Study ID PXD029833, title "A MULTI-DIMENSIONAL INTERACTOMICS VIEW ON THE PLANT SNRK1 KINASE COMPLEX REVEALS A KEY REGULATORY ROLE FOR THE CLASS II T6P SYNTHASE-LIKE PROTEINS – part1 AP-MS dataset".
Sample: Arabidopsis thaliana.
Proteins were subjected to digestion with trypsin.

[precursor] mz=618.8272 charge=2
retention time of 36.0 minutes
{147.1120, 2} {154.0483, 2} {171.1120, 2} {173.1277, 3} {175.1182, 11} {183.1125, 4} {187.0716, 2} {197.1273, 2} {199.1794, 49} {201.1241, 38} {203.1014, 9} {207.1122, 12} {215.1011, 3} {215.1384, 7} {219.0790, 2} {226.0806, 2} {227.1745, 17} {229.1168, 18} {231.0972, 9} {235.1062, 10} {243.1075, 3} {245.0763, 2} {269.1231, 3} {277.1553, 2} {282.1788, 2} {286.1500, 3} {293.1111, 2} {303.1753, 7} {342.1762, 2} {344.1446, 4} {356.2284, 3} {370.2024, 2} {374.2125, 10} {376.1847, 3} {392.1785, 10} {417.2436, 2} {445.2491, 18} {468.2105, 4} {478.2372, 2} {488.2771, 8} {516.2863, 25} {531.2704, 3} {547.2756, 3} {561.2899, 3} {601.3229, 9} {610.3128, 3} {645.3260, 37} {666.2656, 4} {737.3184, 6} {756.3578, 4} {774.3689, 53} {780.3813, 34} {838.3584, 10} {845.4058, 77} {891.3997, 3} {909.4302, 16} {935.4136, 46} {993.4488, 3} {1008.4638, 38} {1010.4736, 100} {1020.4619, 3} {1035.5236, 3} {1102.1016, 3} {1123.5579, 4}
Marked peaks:
| m/z | ion |
|---|---|
| 147.1120 | y_1 |
| 488.2771 | y_4 |
| 780.3813 | y_6 |
| 909.4302 | y_7 |
| 1010.4736 | y_8 |
| 1123.5579 | y_9 |
| 227.1745 | b_2 |
| 356.2284 | y_3-H2O |
| 993.4488 | y_8-NH3 |
| 845.4058 | b_7-H2O |
| 199.1794 | a_2 |
| 610.3128 | precursor-NH3^2 |
| 342.1762 | int NQV |
Call: LITEYENQVK
Probability: 0.99
Modifications: none
Chemical formula: C55H89N13O19
Theoretical neutral mass: 1235.6398 Da
Precursor mass error: +0.1 ppm
Bond coverage: 6 of 9
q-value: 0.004
Measured neutral mass: 1235.640 Da
Likely co-fragmented peptide: DLYAEEAAAQR (2+), giving y_1 175.1182, b_2 229.1168, y_2 303.1753, y_3 374.2125, b_3 392.1785, y_4 445.2491, y_5 516.2863, y_6 645.3260, y_7 774.3689, y_9 1008.4638